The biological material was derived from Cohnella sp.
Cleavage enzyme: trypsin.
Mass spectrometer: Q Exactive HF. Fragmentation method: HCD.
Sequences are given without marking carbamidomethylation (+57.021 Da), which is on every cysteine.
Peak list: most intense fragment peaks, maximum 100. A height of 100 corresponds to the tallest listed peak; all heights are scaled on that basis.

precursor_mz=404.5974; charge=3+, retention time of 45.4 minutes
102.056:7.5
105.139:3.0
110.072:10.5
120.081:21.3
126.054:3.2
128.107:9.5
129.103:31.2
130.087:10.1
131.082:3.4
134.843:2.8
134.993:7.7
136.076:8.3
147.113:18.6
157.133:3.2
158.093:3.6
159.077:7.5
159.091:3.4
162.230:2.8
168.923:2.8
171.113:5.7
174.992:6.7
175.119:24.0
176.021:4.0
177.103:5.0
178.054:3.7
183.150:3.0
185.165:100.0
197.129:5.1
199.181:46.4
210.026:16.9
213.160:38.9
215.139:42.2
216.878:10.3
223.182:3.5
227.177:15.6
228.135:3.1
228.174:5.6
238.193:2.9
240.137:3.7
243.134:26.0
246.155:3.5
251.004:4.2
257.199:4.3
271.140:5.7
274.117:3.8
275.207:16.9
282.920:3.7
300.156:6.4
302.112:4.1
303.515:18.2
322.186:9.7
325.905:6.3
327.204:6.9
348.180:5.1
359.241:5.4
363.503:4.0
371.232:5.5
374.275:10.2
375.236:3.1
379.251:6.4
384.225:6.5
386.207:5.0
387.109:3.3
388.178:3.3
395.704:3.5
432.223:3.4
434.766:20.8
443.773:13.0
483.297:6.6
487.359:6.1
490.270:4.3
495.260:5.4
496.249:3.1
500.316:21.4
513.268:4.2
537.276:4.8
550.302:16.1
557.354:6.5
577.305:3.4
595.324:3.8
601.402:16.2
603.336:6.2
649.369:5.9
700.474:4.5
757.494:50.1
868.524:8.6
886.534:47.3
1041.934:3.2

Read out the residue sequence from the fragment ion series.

A precursor at m/z 404.5974 with charge 3+ means a neutral mass of 1210.770 Da.

y series, read from the C-terminus, beginning at water plus a proton (19.018):
y1 147.113: +128.095 = K
y2 275.207: +128.094 = K
y3 374.275: +99.068 = V
y4 487.359: +113.084 = L/I
y5 601.402: +114.043 = N
y6 700.474: +99.072 = V
y7 757.494: +57.020 = G
y8 886.534: +129.040 = E
Beyond the last y ion, up to the whole peptide (MH+): 325.24 = a gap (residues unknown)

Combined: [gap 325.24]EGVNLVKK. These steps give only the mass of each gap. Each L may be isoleucine.

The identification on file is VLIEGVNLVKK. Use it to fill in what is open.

- VLI: calculated 325.237, observed 325.24
Calculated mass 1210.765 Da; observed 1210.770 Da.

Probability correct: 99%
Interpreted peaks: y1 at 147.113, y2 at 275.207, y3 at 374.275, y4 at 487.359, y5 at 601.402, y6 at 700.474, y7 at 757.494, y7 2+ at 379.251, y8 at 886.534, y8 2+ at 443.773, y9 2+ at 500.316, b2 at 213.160, y1-H2O at 129.103, y1-NH3 at 130.087, y2-H2O at 257.199, y8-H2O at 868.524, y8-H2O 2+ at 434.766, a2 at 185.165, LI-CO internal at 199.181, IE-CO internal at 215.139, LI internal at 227.177, NL internal at 228.135, IE internal at 243.134, GVN internal at 271.140, IEG internal at 300.156, VNL internal at 327.204, GVNL internal at 384.225, E immonium at 102.056